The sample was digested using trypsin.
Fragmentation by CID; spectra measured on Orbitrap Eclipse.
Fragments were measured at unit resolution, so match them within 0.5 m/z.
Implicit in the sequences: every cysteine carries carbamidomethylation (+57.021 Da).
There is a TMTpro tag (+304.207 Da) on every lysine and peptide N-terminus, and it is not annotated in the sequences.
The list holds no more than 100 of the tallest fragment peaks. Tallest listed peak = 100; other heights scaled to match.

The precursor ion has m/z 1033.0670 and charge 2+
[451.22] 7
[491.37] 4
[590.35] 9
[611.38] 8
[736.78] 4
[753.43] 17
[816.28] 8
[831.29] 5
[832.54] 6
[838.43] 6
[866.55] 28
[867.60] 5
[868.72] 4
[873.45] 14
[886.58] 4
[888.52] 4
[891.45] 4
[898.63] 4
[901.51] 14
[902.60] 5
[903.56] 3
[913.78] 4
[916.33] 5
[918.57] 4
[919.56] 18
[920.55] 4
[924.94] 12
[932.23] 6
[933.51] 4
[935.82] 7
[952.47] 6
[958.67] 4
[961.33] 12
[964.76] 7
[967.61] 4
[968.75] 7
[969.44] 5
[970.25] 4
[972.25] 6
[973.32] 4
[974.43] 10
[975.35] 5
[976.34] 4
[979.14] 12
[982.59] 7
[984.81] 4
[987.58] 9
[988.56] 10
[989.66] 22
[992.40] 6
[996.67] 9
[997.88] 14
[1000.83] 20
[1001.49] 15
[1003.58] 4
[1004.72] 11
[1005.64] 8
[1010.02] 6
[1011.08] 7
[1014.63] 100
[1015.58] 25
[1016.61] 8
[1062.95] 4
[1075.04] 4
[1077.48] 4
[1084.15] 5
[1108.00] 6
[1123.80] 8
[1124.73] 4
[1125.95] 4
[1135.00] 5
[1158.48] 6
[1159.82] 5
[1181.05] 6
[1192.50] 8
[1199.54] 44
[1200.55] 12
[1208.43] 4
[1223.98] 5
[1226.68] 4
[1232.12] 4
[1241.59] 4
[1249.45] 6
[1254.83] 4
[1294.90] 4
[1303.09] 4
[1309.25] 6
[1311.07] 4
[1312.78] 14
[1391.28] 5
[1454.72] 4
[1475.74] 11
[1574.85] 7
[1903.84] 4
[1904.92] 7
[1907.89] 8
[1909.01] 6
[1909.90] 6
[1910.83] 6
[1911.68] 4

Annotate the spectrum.
1199.54 y7, 866.55 b5, 753.43 b4, 873.45 y4, 1312.78 y8, 1200.55 y7 M+1, 1475.74 y9, 988.56 y5, 590.35 b3, 1192.50 b8, 611.38 y2, 1574.85 y10, 451.22 y1, 838.43 a5, 867.60 b5 M+1, 1454.72 b10, 491.37 b2

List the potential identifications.
SVVYLPNDYVCK
ID confidence: very high
Other possibilities: -